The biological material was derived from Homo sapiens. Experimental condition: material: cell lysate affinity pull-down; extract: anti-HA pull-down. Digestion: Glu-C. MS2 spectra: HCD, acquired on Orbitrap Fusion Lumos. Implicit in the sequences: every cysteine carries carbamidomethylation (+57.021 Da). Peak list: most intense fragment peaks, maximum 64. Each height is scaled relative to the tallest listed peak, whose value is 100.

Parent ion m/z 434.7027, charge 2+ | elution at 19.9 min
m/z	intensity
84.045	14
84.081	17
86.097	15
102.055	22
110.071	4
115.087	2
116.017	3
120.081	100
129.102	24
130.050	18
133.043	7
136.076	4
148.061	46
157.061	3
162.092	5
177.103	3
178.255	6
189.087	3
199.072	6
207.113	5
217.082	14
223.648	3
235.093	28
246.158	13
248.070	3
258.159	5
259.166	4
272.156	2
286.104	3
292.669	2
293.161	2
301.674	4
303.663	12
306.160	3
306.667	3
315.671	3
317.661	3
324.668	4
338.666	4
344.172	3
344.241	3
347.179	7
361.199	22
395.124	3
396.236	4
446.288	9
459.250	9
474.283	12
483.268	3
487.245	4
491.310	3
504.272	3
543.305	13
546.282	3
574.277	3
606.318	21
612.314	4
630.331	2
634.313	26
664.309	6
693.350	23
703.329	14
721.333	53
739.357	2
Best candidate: FGRLCSE [very high, 99%]
PTMs: only the fixed ones | Calculated mass: 867.3909 Da | Precursor mass error: -0.0 ppm | Explained intensity: 58% | Bonds covered: 5 of 6 | Neutral mass: 867.391 Da
Fragment ions:
mz,ion
120.08,Imm-F
148.06,y1
235.09,y2
634.31,b5
102.06,Imm-E
361.20,b3
606.32,a5
130.05,y1-18
86.10,Imm-L/I
84.05,Imm-E-18
217.08,y2-18
703.33,b6-18
474.28,b4
446.29,a4
133.04,Imm-C(cam)
664.31,y5
487.25,int(GRLC)
344.17,b3-17
317.66,b5(2+)
395.12,y3
248.07,int(CS)
177.10,a2